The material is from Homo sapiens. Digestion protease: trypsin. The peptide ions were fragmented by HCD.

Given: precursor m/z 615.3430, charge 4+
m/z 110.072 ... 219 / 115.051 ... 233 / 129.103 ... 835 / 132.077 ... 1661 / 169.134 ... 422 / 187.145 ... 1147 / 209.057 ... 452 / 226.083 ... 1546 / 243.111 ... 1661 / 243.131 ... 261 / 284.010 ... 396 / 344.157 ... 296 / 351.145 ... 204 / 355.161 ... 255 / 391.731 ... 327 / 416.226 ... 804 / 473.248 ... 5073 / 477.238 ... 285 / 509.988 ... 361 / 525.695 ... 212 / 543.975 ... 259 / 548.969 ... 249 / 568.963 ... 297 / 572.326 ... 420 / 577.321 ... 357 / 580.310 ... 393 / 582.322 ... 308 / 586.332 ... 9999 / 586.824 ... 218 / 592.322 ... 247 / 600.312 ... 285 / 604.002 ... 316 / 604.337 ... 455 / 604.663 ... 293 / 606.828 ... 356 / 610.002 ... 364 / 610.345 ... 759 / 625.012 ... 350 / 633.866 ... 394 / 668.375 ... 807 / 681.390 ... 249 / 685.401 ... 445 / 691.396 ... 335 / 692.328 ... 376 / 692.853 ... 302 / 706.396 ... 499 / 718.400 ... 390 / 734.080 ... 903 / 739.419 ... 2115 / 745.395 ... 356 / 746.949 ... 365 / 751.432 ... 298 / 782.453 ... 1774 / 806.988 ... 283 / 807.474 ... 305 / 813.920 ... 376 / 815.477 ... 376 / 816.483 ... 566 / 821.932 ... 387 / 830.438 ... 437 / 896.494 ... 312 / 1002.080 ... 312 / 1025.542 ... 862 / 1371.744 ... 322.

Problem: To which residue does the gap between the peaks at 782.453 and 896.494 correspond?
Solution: The two peaks differ by 114.041; this matches asparagine (N), residue mass 114.043.

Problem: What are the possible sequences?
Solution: NQTLDEKHLLLKENPVLGSGPR
Confidence: 0.99

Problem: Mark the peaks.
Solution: 110.072 = Imm-H, 226.083 = b2-NH3, 243.111 = b2, 344.157 = b3, 391.731 = y8^2, 416.226 = y4, 473.248 = y5, 577.321 = y11^2, 586.332 = y6, 625.012 = b16^3, 633.866 = y12^2, 668.375 = y7-NH3, 685.401 = y7, 739.419 = y20^3, 746.949 = y14^2, 782.453 = y8, 815.477 = y15^2, 830.438 = b14-NH3^2, 896.494 = y9, 1025.542 = y10

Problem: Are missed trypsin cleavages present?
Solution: The enzyme failed to cut after K7 and K12, giving a count of 2.

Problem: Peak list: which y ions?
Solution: y4, y5, y6, y7, y8, y9, y10, y11, y12, y14, y15 and y20.